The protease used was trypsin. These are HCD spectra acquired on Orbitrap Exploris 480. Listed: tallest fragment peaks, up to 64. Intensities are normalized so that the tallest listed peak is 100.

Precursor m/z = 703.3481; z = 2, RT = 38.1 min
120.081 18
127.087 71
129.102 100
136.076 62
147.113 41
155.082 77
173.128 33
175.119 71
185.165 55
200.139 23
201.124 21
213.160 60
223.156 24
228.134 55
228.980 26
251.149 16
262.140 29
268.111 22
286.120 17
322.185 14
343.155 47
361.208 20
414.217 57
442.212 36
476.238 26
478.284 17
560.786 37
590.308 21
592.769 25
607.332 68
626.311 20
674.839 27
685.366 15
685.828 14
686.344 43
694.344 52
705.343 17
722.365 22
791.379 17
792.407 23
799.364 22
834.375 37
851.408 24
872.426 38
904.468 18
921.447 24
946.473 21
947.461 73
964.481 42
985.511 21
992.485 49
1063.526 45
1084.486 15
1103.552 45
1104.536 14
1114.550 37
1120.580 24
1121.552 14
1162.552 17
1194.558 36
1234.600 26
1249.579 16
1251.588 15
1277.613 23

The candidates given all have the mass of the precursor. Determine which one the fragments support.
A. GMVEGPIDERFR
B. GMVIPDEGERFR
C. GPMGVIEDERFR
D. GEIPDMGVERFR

C, namely GPMGVIEDERFR. Counting the matched b and y ions gives 7 for A, 6 for B, 15 for C and 6 for D.

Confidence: 0.99
Peak annotations: 155.082 = b(2)+ | 947.461 = y(7)-NH3+ | 127.087 = a(2)+ | 175.119 = y(1)+ | 607.332 = y(4)+ | 414.217 = a(5)+ | 694.344 = precursor-H2O++ | 1103.552 = y(9)-NH3+ | 964.481 = y(7)+ | 560.786 = y(9)++ | 834.375 = y(6)-NH3+ | 442.212 = b(5)+ | 674.839 = y(11)++ | 1234.600 = y(10)-NH3+ | 851.408 = y(6)+ | 1120.580 = y(9)+ | 722.365 = y(5)+ | 268.111 = b(3)-H2O+ | 799.364 = b(8)+ | 946.473 = y(7)-H2O+ | 590.308 = y(4)-NH3+ | 626.311 = y(10)++ | 120.081 = imm F | 478.284 = y(3)+ | 286.120 = b(3)+ | 705.343 = y(5)-NH3+ | 322.185 = y(2)+
Apparently also in the isolation window: VLMAAESVESGVSK, charge 2, m/z 703.86; its peaks: 147.113 = y(1)+ | 213.160 = b(2)+ | 792.407 = y(8)+ | 921.447 = y(9)+ | 992.485 = y(10)+ | 1063.526 = y(11)+